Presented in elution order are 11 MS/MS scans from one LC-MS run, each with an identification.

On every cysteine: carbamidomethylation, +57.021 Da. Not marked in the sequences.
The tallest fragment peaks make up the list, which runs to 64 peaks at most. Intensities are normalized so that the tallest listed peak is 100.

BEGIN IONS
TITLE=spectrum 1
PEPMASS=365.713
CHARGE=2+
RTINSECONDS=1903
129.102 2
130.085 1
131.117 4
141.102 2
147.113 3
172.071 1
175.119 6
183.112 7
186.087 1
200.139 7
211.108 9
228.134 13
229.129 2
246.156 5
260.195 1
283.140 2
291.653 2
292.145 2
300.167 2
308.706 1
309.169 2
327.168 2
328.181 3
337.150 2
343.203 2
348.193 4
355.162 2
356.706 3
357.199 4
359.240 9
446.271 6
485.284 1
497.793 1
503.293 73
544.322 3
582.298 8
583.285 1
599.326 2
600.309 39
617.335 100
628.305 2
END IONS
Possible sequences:
1. INGSLAR (confidence 99%)
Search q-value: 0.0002
Stretches of unproven order: none
Explained peaks: {"172.071": "int(NG)", "175.119": "y1", "200.139": "a2", "211.108": "b2-NH3", "228.134": "b2", "229.129": "y2-NH3", "246.156": "y2", "300.167": "y6-H2O++", "309.169": "y6++", "355.162": "b4-NH3", "356.706": "precursor-H2O++", "357.199": "precursor-NH3++", "359.240": "y3", "446.271": "y4", "485.284": "y5-H2O", "503.293": "y5", "599.326": "y6-H2O", "600.309": "y6-NH3", "617.335": "y6"}

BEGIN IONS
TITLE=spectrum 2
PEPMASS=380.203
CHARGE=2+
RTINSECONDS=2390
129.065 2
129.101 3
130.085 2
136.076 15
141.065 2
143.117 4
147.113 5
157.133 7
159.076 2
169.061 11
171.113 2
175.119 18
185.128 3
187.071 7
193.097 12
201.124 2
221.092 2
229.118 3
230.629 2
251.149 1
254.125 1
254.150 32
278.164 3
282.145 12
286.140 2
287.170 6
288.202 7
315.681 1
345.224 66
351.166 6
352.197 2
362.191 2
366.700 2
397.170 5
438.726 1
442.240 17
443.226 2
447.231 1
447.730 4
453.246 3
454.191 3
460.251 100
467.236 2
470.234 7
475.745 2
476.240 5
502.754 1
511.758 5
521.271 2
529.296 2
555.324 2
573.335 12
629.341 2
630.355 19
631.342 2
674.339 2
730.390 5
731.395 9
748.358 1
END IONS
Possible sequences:
1. EGIDGIR (confidence 99%)
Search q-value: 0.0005
Protein match: U2 snRNP component prp10 (prp10, Q10178)
Stretches of unproven order: none
Explained peaks: {"143.117": "int(GI-CO)", "159.076": "a2", "169.061": "b2-H2O", "171.113": "int(GI)", "175.119": "y1", "187.071": "b2", "201.124": "int(ID-CO)", "229.118": "int(ID)", "230.629": "y4++", "278.164": "y5-H2O++", "282.145": "b3-H2O", "286.140": "int(GID)", "287.170": "y5++", "288.202": "y2", "315.681": "y6++", "345.224": "y3", "397.170": "b4-H2O", "442.240": "y4-H2O", "443.226": "y4-NH3", "454.191": "b5-H2O", "460.251": "y4", "555.324": "y5-H2O", "573.335": "y5", "630.355": "y6"}

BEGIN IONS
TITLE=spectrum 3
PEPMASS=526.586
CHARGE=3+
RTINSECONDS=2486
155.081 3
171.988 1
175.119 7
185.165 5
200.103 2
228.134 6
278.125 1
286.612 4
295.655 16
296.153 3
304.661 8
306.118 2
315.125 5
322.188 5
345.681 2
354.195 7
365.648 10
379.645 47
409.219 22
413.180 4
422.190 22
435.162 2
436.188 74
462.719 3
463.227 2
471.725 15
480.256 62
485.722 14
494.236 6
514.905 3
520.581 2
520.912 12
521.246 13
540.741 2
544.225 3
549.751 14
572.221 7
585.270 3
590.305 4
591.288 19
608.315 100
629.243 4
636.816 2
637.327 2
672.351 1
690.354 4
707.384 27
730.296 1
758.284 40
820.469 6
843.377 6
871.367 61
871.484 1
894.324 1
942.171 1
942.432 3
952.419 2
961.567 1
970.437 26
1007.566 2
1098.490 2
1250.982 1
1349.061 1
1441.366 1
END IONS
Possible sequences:
1. [Gln->pyro-Glu]-QGHEHGELVQASFR (confidence 99%)
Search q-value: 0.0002
Protein match: Pre-mRNA-processing protein 45 (prp45, Q09882)
Stretches of unproven order: Q1-H3
Explained peaks: {"175.119": "y1", "200.103": "int(QA)", "228.134": "int(VQ)", "278.125": "a3", "286.612": "b5++", "295.655": "y5-H2O++", "304.661": "y5++", "306.118": "b3", "315.125": "b6++", "322.188": "y2", "345.681": "y6-NH3++", "354.195": "y6++", "379.645": "b7++", "409.219": "y3", "435.162": "b4", "436.188": "b8++", "463.227": "y4-NH3", "480.256": "y4", "485.722": "b9++", "520.581": "precursor-H2O+++", "520.912": "precursor-NH3+++", "521.246": "precursor-NH3+++ isotope", "540.741": "b10-H2O++", "544.225": "a5", "549.751": "b10++", "572.221": "b5", "585.270": "b11++", "590.305": "y5-H2O", "591.288": "y5-NH3", "608.315": "y5", "629.243": "b6", "636.816": "y11++", "690.354": "y6-NH3", "707.384": "y6", "758.284": "b7", "820.469": "y7", "843.377": "a8", "871.367": "b8", "952.419": "b9-H2O", "970.437": "b9", "1098.490": "b10"}

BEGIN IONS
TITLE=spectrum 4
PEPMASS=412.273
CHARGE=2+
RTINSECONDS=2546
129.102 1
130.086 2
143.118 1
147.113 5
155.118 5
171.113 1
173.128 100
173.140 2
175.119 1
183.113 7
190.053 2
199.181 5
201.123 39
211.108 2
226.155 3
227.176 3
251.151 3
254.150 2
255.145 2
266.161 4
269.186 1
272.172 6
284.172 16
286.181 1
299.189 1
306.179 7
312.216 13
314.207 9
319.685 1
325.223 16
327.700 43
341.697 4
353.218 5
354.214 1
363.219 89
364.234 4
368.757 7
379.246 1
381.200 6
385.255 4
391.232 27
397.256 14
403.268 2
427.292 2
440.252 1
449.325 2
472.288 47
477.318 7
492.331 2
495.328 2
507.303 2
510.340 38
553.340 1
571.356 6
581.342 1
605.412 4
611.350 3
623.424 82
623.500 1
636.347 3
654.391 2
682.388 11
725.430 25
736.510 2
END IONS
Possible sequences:
1. SLILLHK (confidence 99%)
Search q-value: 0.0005
Protein match: Pre-mRNA-splicing factor cwf3 (cwf3, Q9P7R9)
Stretches of unproven order: none
Explained peaks: {"129.102": "y1-H2O", "130.086": "y1-NH3", "147.113": "y1", "173.128": "a2", "183.113": "b2-H2O", "199.181": "int(LI-CO)", "201.123": "b2", "227.176": "int(LI)", "251.151": "int(LH)", "266.161": "y2-H2O", "284.172": "y2", "312.216": "y5++", "314.207": "b3", "364.234": "int(LLH)", "368.757": "y6++", "379.246": "y3-H2O", "397.256": "y3", "403.268": "precursor-H2O++", "427.292": "b4", "477.318": "int(ILLH)", "492.331": "y4-H2O", "510.340": "y4", "623.424": "y5", "736.510": "y6"}

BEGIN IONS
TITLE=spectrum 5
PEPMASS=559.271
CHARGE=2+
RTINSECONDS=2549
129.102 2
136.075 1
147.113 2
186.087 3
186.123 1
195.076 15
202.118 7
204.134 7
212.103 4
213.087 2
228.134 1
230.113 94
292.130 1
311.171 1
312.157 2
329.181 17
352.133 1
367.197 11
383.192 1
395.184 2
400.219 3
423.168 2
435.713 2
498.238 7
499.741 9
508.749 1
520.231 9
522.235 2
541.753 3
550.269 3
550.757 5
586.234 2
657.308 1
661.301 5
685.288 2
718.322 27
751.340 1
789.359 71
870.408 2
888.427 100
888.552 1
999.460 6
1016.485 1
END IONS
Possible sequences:
1. TQVAGYMYGK (confidence 99%)
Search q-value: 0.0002
Protein match: Pre-mRNA-splicing factor spp42 (spp42, O14187)
Stretches of unproven order: none
Explained peaks: {"129.102": "y1-H2O", "136.075": "imm Y", "147.113": "y1", "186.123": "y2-H2O", "202.118": "a2", "204.134": "y2", "212.103": "b2-H2O", "213.087": "b2-NH3", "228.134": "int(QV)", "230.113": "b2", "292.130": "int(AGY)", "311.171": "b3-H2O", "312.157": "b3-NH3", "329.181": "b3", "352.133": "int(GYM)", "367.197": "y3", "383.192": "b4-NH3", "395.184": "y7++", "400.219": "b4", "423.168": "int(AGYM)", "498.238": "y4", "508.749": "y9++", "550.269": "precursor-H2O++", "550.757": "precursor-NH3++", "661.301": "y5", "718.322": "y6", "751.340": "b7", "789.359": "y7", "888.427": "y8", "999.460": "y9-NH3", "1016.485": "y9"}

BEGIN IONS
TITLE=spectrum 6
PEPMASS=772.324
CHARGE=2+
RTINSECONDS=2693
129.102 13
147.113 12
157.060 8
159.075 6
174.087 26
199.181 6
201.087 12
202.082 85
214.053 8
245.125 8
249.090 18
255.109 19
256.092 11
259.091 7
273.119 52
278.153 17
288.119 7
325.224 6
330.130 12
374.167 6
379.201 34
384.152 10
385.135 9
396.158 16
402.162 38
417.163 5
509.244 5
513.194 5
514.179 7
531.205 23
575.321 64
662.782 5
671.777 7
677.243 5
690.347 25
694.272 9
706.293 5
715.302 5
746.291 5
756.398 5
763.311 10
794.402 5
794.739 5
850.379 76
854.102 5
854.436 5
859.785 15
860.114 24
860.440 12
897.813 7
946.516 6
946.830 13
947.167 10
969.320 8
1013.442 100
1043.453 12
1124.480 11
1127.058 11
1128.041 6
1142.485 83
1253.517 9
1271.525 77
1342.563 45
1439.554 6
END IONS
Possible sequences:
1. NSAEEYCDPVTMK (confidence 99%)
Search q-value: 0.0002
Protein match: Peptidyl-prolyl cis-trans isomerase cyp8 (cyp8, Q09928)
Stretches of unproven order: P9-V10
Explained peaks: {"129.102": "y1-H2O", "147.113": "y1", "159.075": "int(SA)", "174.087": "a2", "201.087": "int(AE)", "202.082": "b2", "245.125": "a3", "255.109": "b3-H2O", "256.092": "b3-NH3", "259.091": "int(EE)", "273.119": "b3", "278.153": "y2", "288.119": "int(SAE)", "330.130": "int(AEE)", "374.167": "a4", "379.201": "y3", "384.152": "b4-H2O", "385.135": "b4-NH3", "402.162": "b4", "417.163": "int(SAEE)", "513.194": "b5-H2O", "514.179": "b5-NH3", "531.205": "b5", "575.321": "y5", "662.782": "y11-H2O++", "677.243": "b6-NH3", "690.347": "y6", "694.272": "b6", "706.293": "y12-H2O++", "715.302": "y12++", "763.311": "precursor-H2O++", "850.379": "y7", "969.320": "b8", "1013.442": "y8", "1124.480": "y9-H2O", "1142.485": "y9", "1253.517": "y10-H2O", "1271.525": "y10", "1342.563": "y11"}

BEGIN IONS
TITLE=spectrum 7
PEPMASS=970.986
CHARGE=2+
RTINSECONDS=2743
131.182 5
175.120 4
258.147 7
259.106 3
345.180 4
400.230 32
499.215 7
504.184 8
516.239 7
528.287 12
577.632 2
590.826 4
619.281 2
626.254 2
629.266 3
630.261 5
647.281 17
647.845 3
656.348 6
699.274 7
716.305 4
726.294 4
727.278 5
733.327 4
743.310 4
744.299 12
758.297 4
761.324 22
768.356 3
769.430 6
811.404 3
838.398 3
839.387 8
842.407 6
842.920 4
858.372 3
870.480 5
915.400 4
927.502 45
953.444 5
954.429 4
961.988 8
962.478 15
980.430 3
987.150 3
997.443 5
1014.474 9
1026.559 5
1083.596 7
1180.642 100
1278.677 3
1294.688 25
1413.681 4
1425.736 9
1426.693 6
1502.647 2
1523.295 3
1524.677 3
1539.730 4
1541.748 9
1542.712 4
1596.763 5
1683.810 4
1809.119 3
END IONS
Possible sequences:
1. SAVSGNMNPGVGTLQQPQR (confidence 99%)
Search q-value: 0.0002
Protein match: GYF domain-containing protein mpd2 (mpd2, O36025)
Stretches of unproven order: S1-V3, G5-N6, P17-Q18
Explained peaks: {"175.120": "y1", "258.147": "b3", "259.106": "int(SGN)", "345.180": "b4", "400.230": "y3", "499.215": "b6-NH3", "516.239": "b6", "528.287": "y4", "590.826": "y11++", "629.266": "b7-H2O", "630.261": "b7-NH3", "647.281": "b7", "647.845": "y12++", "656.348": "y5", "733.327": "a8", "743.310": "b8-H2O", "744.299": "b8-NH3", "761.324": "b8", "769.430": "y6", "842.407": "y16++", "858.372": "b9", "870.480": "y7", "915.400": "b10", "927.502": "y8", "961.988": "precursor-H2O++", "962.478": "precursor-NH3++", "997.443": "b11-NH3", "1014.474": "b11", "1026.559": "y9", "1083.596": "y10", "1180.642": "y11", "1294.688": "y12", "1413.681": "b15", "1425.736": "y13", "1541.748": "b16", "1596.763": "y15", "1683.810": "y16"}

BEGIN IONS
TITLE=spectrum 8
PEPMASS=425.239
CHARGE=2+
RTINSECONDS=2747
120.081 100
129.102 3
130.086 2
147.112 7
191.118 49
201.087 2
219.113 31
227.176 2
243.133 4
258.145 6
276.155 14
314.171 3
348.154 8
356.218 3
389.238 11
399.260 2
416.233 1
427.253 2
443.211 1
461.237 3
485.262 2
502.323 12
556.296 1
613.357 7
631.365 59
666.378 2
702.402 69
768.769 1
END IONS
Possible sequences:
1. FAELIEK (confidence 99%)
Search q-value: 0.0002
Stretches of unproven order: none
Explained peaks: {"120.081": "imm F", "129.102": "y1-H2O", "130.086": "y1-NH3", "147.112": "y1", "191.118": "a2", "201.087": "int(AE)", "219.113": "b2", "227.176": "int(LI)", "243.133": "int(EL)", "258.145": "y2-H2O", "276.155": "y2", "314.171": "int(AEL)", "348.154": "b3", "356.218": "int(ELI)", "389.238": "y3", "416.233": "precursor-H2O++", "427.253": "int(AELI)", "461.237": "b4", "485.262": "int(ELIE)", "502.323": "y4", "613.357": "y5-H2O", "631.365": "y5", "702.402": "y6"}

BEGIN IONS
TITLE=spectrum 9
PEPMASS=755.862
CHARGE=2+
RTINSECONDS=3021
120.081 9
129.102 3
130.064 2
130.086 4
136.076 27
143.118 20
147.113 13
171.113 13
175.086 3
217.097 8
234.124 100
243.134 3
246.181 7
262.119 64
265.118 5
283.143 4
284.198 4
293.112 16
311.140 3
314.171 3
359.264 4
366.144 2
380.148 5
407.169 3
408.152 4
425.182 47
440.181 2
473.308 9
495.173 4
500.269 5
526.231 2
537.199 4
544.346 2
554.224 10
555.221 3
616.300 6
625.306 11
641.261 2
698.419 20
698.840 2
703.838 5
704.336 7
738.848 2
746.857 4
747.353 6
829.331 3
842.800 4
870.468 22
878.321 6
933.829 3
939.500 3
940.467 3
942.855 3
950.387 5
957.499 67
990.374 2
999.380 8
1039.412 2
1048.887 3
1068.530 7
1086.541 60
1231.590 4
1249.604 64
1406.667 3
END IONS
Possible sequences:
1. NFYESDGPGANLVK (confidence 99%)
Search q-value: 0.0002
Protein match: ATP-dependent RNA helicase dbp2 (dbp2, P24782)
Stretches of unproven order: D6-G7, P8-G9
Explained peaks: {"120.081": "imm F", "129.102": "y1-H2O", "130.086": "y1-NH3", "136.076": "imm Y", "147.113": "y1", "234.124": "a2", "246.181": "y2", "262.119": "b2", "265.118": "int(YE-CO)", "283.143": "int(FY-CO)", "293.112": "int(YE)", "311.140": "int(FY)", "359.264": "y3", "380.148": "int(YES)", "407.169": "b3-H2O", "408.152": "b3-NH3", "425.182": "b3", "440.181": "int(FYE)", "473.308": "y4", "495.173": "int(YESD)", "526.231": "a4", "537.199": "b4-NH3", "544.346": "y5", "554.224": "b4", "616.300": "y12-H2O++", "625.306": "y12++", "641.261": "b5", "698.419": "y7", "698.840": "y13++", "746.857": "precursor-H2O++", "747.353": "precursor-NH3++", "870.468": "y9", "940.467": "y10-NH3", "957.499": "y10", "1068.530": "y11-H2O", "1086.541": "y11", "1231.590": "y12-H2O", "1249.604": "y12"}

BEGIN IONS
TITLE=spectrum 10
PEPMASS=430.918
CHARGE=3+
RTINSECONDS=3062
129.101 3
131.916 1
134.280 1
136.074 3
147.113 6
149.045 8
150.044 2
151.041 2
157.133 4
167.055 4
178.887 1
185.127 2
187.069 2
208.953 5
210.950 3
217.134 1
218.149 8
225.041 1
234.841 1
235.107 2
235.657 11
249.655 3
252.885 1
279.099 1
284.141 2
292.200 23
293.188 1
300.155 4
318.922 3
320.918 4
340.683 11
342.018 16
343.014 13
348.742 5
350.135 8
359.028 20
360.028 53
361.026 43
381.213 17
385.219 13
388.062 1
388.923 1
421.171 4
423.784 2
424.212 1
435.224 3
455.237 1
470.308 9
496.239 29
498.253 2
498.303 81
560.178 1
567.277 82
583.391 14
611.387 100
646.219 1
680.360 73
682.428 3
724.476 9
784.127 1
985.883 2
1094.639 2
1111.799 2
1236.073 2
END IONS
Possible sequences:
1. LRDLILADYAK (confidence 99%)
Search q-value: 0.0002
Protein match: Pre-mRNA-splicing factor spp42 (spp42, O14187)
Stretches of unproven order: L1-D3
Explained peaks: {"129.101": "y1-H2O", "136.074": "imm Y", "147.113": "y1", "157.133": "int(LA-CO)", "185.127": "int(LA)", "187.069": "int(AD)", "218.149": "y2", "235.107": "int(YA)", "249.655": "b4++", "279.099": "int(DY)", "284.141": "y5++", "300.155": "int(LAD)", "340.683": "y6++", "350.135": "int(ADY)", "381.213": "y3", "385.219": "b3", "421.171": "int(ADYA)", "470.308": "a4", "496.239": "y4", "498.303": "b4", "567.277": "y5", "583.391": "a5", "611.387": "b5", "680.360": "y6", "724.476": "b6"}

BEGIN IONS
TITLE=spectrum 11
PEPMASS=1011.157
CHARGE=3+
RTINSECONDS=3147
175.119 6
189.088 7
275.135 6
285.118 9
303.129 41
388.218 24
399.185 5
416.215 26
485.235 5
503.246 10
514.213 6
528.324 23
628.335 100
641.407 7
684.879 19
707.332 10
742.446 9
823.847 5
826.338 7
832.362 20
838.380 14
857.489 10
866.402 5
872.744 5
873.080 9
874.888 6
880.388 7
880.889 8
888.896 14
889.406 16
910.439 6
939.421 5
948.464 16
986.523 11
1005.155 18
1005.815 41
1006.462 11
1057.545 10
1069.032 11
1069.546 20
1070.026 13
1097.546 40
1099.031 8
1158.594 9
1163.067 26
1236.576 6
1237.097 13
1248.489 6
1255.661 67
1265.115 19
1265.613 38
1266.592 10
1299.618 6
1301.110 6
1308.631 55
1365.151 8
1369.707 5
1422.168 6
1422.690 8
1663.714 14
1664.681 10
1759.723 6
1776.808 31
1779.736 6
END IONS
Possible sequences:
1. STNISGFMGPQHQYDIPTAEDTLPQKR (confidence 99%)
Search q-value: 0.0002
Protein match: Pre-mRNA-splicing factor sap145 (sap145, Q9UUI3)
Stretches of unproven order: S1-T2, G6-F7, P10-D15
Explained peaks: {"175.119": "y1", "189.088": "b2", "275.135": "a3", "285.118": "b3-H2O", "303.129": "b3", "388.218": "a4", "399.185": "b4-NH3", "416.215": "b4", "485.235": "b5-H2O", "503.246": "b5", "514.213": "int(PTAED)", "528.324": "y4", "628.335": "y11++", "641.407": "y5", "684.879": "y12++", "707.332": "b7", "742.446": "y6", "823.847": "b15-NH3++", "832.362": "b15++", "838.380": "b8", "857.489": "y7", "880.388": "b16-NH3++", "880.889": "b16-NH3++ isotope", "888.896": "b16++", "889.406": "b16++ isotope", "948.464": "y25+++", "986.523": "y8", "1005.155": "precursor-H2O+++", "1057.545": "y9", "1069.032": "y18++", "1097.546": "y19++", "1158.594": "y10", "1163.067": "y20++", "1255.661": "y11", "1265.115": "y22++", "1265.613": "y22++ isotope", "1299.618": "y23-H2O++", "1301.110": "b24++", "1308.631": "y23++", "1365.151": "b25++", "1422.168": "y25++", "1663.714": "b15", "1776.808": "b16"}

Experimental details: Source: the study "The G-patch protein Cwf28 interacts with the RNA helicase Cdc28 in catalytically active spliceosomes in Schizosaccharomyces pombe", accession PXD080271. The biological material was derived from Schizosaccharomyces pombe. The study asks which proteins associate with the essential fission yeast G-patch protein Cwf28, to place it within the spliceosome. Native Cwf28-containing complexes were isolated by tandem affinity purification from a TAP-tagged strain and identified by LC-MS/MS. Two biological replicates were each measured in technical duplicate, with no control pulldown. Tandem affinity purification of Cwf28-TAP complexes; DTT reduction, iodoacetamide alkylation, overnight trypsin digestion, C18 microtip cleanup; nanoLC C18 60-min gradient on Orbitrap Elite, DDA Top15 HCD; technical duplicates; MaxQuant iBAQ. Experimental condition: strain: h- cwf28-TAP::KanMX4; genotype: Cwf28 C-terminally TAP-tagged; material: tandem affinity purification eluate from cells; treatment: bait: Cwf28-TAP; medium: YE + 5S, 32 °C; extract: tandem affinity purification, tryptic digest. Proteins were digested with trypsin. Fragmentation: HCD; instrument: LTQ Orbitrap Elite.